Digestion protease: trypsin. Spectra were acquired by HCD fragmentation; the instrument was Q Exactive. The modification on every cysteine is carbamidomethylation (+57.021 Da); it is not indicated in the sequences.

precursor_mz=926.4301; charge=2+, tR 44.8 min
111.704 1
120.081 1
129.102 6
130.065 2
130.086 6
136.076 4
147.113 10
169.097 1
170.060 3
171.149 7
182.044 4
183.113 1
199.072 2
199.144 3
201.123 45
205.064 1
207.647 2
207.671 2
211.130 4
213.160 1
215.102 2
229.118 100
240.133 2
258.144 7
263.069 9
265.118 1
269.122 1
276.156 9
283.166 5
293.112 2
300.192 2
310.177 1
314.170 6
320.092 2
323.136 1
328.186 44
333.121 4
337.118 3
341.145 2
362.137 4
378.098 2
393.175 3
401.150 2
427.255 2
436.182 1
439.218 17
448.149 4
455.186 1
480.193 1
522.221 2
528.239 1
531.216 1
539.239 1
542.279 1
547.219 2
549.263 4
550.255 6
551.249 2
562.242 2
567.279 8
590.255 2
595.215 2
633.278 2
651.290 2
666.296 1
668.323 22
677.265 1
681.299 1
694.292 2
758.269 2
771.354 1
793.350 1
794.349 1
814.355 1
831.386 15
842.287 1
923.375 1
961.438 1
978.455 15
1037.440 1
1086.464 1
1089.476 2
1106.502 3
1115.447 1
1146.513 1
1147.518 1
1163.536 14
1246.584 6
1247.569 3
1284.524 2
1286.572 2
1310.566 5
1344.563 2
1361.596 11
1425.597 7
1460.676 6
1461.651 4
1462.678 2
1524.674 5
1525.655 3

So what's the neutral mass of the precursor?
(m/z − 1.00728) × 2 = 1850.846 Da.

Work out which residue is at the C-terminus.
Lysine, i.e. K.

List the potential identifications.
DLVVDM[Oxidation]GQFYTQYEK
Probability: 99%

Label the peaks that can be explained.
F immonium 120.081
y1-H2O 129.102
y1-NH3 130.086
Y immonium 136.076
y1 147.113
internal VV-CO 171.149
internal VV 199.144
a2 201.123
internal M[Oxidation]G 205.064
internal LV 213.160
internal VD 215.102
b2 229.118
y2-H2O 258.144
internal DM[Oxidation] 263.069
internal YT 265.118
y2 276.156
internal YE 293.112
a3 300.192
b3-H2O 310.177
internal VVD 314.170
internal DM[Oxidation]G 320.092
b3 328.186
internal M[Oxidation]GQ 333.121
internal VDM[Oxidation] 362.137
internal YTQ 393.175
b4 427.255
y3 439.218
internal DM[Oxidation]GQ 448.149
internal M[Oxidation]GQF 480.193
internal TQYE 522.221
b5 542.279
y4-H2O 549.263
y4-NH3 550.255
y4 567.279
y5 668.323
y6-NH3 814.355
y6 831.386
y7-NH3 961.438
y7 978.455
y9-NH3 1146.513
y9-NH3+i 1147.518
y9 1163.536
y10 1310.566
y11-CH4SO 1361.596
y11 1425.597
y12-CH4SO 1460.676
y12 1524.674

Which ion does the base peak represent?
The ion b2 accounts for m/z 229.118: the first 2 residues (DL), charge 1+.

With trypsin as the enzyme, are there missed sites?
Count: 0.

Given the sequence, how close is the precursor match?
theoretical_mz=926.4271; error=+3.2 ppm.

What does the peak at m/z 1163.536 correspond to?
The peak at m/z 1163.536 is assigned to y9, which represents the last 9 residues (GQFYTQYEK), charge 1+.